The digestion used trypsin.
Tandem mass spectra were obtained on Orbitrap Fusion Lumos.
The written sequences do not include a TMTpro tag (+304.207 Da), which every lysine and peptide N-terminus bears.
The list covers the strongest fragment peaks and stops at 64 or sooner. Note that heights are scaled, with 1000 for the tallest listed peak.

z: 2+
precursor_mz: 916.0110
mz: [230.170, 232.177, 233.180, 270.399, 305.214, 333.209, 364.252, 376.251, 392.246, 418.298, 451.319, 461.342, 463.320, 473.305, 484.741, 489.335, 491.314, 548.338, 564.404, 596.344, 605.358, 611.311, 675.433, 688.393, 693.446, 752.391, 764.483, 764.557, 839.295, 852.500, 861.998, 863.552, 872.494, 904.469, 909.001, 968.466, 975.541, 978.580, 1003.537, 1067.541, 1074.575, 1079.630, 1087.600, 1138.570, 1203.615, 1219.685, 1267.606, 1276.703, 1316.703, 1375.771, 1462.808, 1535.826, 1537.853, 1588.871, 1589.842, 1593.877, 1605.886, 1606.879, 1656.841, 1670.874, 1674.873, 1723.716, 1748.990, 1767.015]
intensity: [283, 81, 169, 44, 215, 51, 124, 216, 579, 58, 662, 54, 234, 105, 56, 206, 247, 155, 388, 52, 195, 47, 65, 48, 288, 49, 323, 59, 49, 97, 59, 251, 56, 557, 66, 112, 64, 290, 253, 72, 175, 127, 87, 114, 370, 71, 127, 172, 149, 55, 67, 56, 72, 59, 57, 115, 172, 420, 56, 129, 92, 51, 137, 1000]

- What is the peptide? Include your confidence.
  SVGGM[Oxidation]TDVAEIK
Probability: 99%

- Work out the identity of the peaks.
  y1 +K 451.319
y2 +I 564.404
y3 +E 693.446
y4 +A 764.483
y5 +V 863.552
y6 +D 978.580
y7 +T 1079.630
b1 +S 392.246
b2 +V 491.314
b3 +G 548.338
b4 +G 605.358
b5 +M[Oxidation] 752.391
b7 +TD 968.466
b8 +V 1067.541
b9 +A 1138.570
b10 +E 1267.606
y3-18 675.433
y9-64 1219.685
y10-64 1276.703
y11-64 1375.771
b2-18 473.305
b5-64 688.393
b7-64 904.469
b8-64 1003.537
b9-64 1074.575
b10-64 1203.615
b11-64 1316.703
a1 364.252
a2 463.320
tag ion 305.214

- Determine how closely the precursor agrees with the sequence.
  Theoretical m/z 916.0100; mass error +1.1 ppm.

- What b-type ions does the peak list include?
  b1, b2, b3, b4, b5, b7, b8, b9 and b10.